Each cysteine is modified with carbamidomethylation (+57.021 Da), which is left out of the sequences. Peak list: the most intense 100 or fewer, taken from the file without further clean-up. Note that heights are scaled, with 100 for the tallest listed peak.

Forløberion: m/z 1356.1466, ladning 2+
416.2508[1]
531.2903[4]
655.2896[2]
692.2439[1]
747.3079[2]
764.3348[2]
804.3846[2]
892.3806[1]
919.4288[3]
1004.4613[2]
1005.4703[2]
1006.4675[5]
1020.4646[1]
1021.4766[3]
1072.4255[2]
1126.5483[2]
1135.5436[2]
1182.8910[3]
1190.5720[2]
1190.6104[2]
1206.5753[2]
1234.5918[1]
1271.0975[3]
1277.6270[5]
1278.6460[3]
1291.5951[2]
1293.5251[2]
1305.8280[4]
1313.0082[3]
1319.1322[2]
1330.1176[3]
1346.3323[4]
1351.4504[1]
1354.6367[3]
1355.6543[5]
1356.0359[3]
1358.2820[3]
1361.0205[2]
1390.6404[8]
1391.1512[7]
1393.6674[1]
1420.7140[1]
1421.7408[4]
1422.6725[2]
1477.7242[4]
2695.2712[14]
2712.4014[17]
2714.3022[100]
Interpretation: LYANGNMGAQLTGGSSAISNSWDQLR
Conf.: 90%
Formula: C114H179N35O40S; Share of listed intensity explained: 8%; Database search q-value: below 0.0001; Protein match: Aerobic-type carbon monoxide dehydrogenase, large subunit CoxL (CCNA_00021, A0A0H3C4A2); Measured neutral mass: 2710.279 Da
Peak assignments: 531.2903: y4 | 804.3846: y6 | 1005.4703: y8 | 1477.7242: y14 | 764.3348: b7 | 892.3806: b9 | 1020.4646: b10 | 1234.5918: b12 | 1291.5951: b13 | 747.3079: b7-NH3

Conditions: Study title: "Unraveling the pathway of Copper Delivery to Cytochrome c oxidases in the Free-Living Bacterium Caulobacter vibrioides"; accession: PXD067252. Species: Caulobacter vibrioides NA1000. Sample conditions: strain: NA1000; material: whole cells. Cleavage enzyme: trypsin. Recorded on timsTOF Pro.